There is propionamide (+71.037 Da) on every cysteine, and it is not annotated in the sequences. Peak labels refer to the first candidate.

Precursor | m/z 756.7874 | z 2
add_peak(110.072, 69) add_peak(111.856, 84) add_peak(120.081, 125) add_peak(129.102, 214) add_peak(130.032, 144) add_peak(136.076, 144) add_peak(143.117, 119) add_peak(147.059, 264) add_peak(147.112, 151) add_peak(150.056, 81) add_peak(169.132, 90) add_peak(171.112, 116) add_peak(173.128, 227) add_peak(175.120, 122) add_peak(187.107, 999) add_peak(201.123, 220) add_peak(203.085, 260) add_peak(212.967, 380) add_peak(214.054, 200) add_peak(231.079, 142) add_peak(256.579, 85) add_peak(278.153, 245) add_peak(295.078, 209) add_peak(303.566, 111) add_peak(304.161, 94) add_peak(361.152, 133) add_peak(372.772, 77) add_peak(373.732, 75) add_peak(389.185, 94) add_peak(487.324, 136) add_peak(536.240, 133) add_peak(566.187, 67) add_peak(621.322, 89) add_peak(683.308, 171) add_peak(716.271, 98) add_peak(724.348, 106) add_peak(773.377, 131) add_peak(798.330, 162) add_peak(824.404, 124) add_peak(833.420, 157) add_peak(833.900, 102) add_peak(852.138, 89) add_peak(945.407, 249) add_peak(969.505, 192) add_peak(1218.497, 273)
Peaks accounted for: 120.081: imm(F) | 129.102: y1-H2O | 147.112: y1 | 231.079: b2-CH4SO | 278.153: y2 | 295.078: b2 | 389.185: y3-H2O | 536.240: y4 | 683.308: y5 | 798.330: y6 | 945.407: y7 | 1218.497: y10
Best hit: M(+15.99)M(+15.99)GSEFDFEEMK, near certain
Modified residues: oxidation on M1 and oxidation on M2
Molecular formula: C63H93N13O24S3
Mass error: -1.1 ppm
Bonds covered: 7 of 11
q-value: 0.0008
Protein's organism: Bos taurus
Observed mass: 1511.560 Da

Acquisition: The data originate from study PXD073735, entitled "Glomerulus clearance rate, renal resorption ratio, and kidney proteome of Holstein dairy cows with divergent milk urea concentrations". Species sampled: Bos taurus. Sample conditions: strain: German Holstein; material: kidney cortex and medulla; medium: total mixed ration, 15% crude protein. The proteins underwent trypsin digestion. Data were collected on Q Exactive HF.